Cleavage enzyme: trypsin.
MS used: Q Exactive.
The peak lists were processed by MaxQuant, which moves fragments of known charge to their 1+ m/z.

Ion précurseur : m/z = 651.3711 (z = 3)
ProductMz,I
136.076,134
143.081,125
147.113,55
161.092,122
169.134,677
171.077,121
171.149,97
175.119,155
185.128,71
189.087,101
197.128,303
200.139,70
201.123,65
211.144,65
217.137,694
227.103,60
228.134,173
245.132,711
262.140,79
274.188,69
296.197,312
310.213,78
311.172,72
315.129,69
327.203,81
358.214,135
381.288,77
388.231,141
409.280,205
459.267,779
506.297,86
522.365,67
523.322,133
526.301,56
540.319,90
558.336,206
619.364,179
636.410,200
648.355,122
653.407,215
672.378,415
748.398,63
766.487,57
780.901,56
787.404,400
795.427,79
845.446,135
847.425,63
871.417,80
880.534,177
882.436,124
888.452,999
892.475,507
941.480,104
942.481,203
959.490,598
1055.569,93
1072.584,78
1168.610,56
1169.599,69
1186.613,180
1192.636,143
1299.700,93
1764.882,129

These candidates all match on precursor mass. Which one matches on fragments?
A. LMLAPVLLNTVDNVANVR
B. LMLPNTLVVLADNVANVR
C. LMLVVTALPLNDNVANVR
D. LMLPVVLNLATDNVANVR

D = LMLPVVLNLATDNVANVR. Matched b and y ions by option: 10 for A, 9 for B, 10 for C and 17 for D.

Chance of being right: 99%
Assignments:
175.12  y(1)
274.19  y(2)
388.23  y(3)
459.27  y(4)
558.34  y(5)
672.38  y(6)
787.40  y(7)
888.45  y(8)
959.49  y(9)
1072.58  y(10)
1186.61  y(11)
1299.70  y(12)
245.13  b(2)
358.21  b(3)
653.41  b(6)
766.49  b(7)
880.53  b(8)
871.42  y(8)-NH3
941.48  y(9)-H2O
1168.61  y(11)-H2O
1169.60  y(11)-NH3
217.14  a(2)
169.13  internal PV-CO
185.13  internal LA
197.13  internal PV
200.14  internal LN-CO
211.14  internal LP
228.13  internal LN
296.20  internal PVV
310.21  internal LPV
327.20  internal VLN
409.28  internal LPVV
523.32  internal PVVLN
636.41  internal PVVLNL